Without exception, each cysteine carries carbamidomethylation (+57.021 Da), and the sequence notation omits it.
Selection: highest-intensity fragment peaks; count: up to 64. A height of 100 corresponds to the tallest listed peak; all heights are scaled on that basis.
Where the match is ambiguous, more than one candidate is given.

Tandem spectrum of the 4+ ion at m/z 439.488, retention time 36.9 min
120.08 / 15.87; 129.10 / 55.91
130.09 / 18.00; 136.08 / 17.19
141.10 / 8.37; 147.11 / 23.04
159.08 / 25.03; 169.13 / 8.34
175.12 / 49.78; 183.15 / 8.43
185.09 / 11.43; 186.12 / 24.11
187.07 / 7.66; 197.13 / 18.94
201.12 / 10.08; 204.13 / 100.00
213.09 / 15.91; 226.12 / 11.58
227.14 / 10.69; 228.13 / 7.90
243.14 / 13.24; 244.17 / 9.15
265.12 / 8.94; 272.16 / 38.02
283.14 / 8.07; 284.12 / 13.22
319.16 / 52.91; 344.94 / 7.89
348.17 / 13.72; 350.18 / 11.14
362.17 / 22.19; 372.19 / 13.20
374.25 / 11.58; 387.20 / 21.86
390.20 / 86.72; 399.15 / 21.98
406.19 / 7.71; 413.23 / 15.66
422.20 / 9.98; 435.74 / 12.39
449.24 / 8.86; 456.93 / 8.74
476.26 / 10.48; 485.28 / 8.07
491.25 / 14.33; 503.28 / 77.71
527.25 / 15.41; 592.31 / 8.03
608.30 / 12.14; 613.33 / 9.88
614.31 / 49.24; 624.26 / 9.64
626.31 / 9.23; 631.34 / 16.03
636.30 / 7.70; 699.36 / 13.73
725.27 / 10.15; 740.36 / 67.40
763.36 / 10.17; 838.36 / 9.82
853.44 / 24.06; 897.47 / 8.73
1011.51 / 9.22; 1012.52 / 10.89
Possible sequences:
1. TGIPDADKVNIQIADGK - confident
Elemental formula: C75H127N21O27; Explained intensity: 59%; Backbone bonds with an ion: 10 of 16; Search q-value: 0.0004; Measured neutral mass: 1753.923 Da; Stretches of unproven order: T1-G2, P4-V9
Identified fragments:
120.08 / 15.87 (?); 129.10 / 55.91 (y(1)-H2O)
130.09 / 18.00 (y(1)-NH3); 136.08 / 17.19 (?)
141.10 / 8.37 (?); 147.11 / 23.04 (y(1))
159.08 / 25.03 (b(2)); 169.13 / 8.34 (?)
175.12 / 49.78 (?); 183.15 / 8.43 (?)
185.09 / 11.43 (internal PD-CO); 186.12 / 24.11 (y(2)-H2O)
187.07 / 7.66 (internal DA); 197.13 / 18.94 (?)
201.12 / 10.08 (?); 204.13 / 100.00 (y(2))
213.09 / 15.91 (internal PD); 226.12 / 11.58 (?)
227.14 / 10.69 (?); 228.13 / 7.90 (internal NI)
243.14 / 13.24 (?); 244.17 / 9.15 (a(3))
265.12 / 8.94 (?); 272.16 / 38.02 (b(3))
283.14 / 8.07 (?); 284.12 / 13.22 (internal PDA)
319.16 / 52.91 (y(3)); 344.94 / 7.89 (?)
348.17 / 13.72 (?); 350.18 / 11.14 (?)
362.17 / 22.19 (?); 372.19 / 13.20 (y(4)-H2O)
374.25 / 11.58 (?); 387.20 / 21.86 (?)
390.20 / 86.72 (y(4)); 399.15 / 21.98 (internal PDAD)
406.19 / 7.71 (?); 413.23 / 15.66 (?)
422.20 / 9.98 (?); 435.74 / 12.39 (?)
449.24 / 8.86 (b(9)(2+)); 456.93 / 8.74 (?)
476.26 / 10.48 (?); 485.28 / 8.07 (y(5)-H2O)
491.25 / 14.33 (?); 503.28 / 77.71 (y(5))
527.25 / 15.41 (internal PDADK); 592.31 / 8.03 (?)
608.30 / 12.14 (?); 613.33 / 9.88 (y(6)-H2O)
614.31 / 49.24 (y(6)-NH3); 624.26 / 9.64 (?)
626.31 / 9.23 (internal PDADKV); 631.34 / 16.03 (y(6))
636.30 / 7.70 (?); 699.36 / 13.73 (?)
725.27 / 10.15 (?); 740.36 / 67.40 (?)
763.36 / 10.17 (?); 838.36 / 9.82 (?)
853.44 / 24.06 (?); 897.47 / 8.73 (b(9))
1011.51 / 9.22 (b(10)); 1012.52 / 10.89 (b(10)+i)

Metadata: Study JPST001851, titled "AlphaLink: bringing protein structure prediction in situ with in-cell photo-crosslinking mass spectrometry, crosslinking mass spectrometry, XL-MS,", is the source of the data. The sample material stems from Escherichia coli. Experimental condition: run type: fraction series; strain: K12; material: cells; treatment: photo-leucine labelling and in-cell UV crosslinking; dose: 0.75 mM photo-leucine; time: 22 h growth; medium: M9 minimal medium with 0.2% glucose; extract: membrane fraction, crosslinked peptides enriched by SCX and SEC; fraction: SCX20_SEC10. The digest was prepared with trypsin. The mass spectrometer used for acquisition was Orbitrap Fusion Lumos.